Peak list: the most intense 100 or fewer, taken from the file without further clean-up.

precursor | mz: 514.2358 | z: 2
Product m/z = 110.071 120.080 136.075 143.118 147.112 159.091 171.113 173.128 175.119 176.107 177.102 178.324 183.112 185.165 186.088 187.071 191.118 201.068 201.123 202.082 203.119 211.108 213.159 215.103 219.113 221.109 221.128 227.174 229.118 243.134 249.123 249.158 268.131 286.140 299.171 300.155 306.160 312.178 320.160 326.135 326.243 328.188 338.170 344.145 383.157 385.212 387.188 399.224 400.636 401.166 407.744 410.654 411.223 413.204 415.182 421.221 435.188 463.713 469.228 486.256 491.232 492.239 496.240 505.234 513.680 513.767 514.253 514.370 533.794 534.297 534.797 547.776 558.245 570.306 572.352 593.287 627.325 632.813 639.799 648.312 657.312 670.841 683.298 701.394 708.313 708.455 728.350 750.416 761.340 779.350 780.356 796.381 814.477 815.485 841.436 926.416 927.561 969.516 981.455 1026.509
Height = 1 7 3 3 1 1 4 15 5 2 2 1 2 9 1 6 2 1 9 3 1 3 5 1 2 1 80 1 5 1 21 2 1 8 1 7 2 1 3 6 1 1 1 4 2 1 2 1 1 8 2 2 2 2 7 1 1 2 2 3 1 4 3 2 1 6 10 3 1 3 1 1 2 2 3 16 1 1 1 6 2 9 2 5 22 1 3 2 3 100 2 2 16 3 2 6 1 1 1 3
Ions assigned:
- imm(F), 120.080
- imm(W), 159.091
- y1, 175.119
- int. AD, 187.071
- int. FA-CO, 191.118
- int. FA, 219.113
- a2, 221.128
- b2, 249.123
- y2, 306.160
- b3, 320.160
- b4, 435.188
- y7++, 463.713
- y3, 492.239
- precursor-H2O++, 505.234
- y4, 593.287
- y5, 708.313
- y6-H2O, 761.340
- y6, 779.350
- y6 iso1, 780.356
- y7, 926.416
Ranking:
  TFADTWMR: 0.99
PTMs: none | Elemental formula: C46H66N12O13S | Monoisotopic mass: 1026.4593 Da | Precursor mass error: -2.2 ppm | Share of listed intensity explained: 54% | Bond coverage: 7 of 7 | Order taken from the database: none

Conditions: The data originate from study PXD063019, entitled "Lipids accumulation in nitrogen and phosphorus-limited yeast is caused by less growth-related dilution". Species listed for the study: Yarrowia lipolytica and Rhodotorula toruloides. Conditions of this sample: strain: IFO0880; material: cells; method: label-free data-dependent acquisition, Orbitrap Fusion Lumos. Protease used: trypsin. For these spectra the fragmentation method was HCD.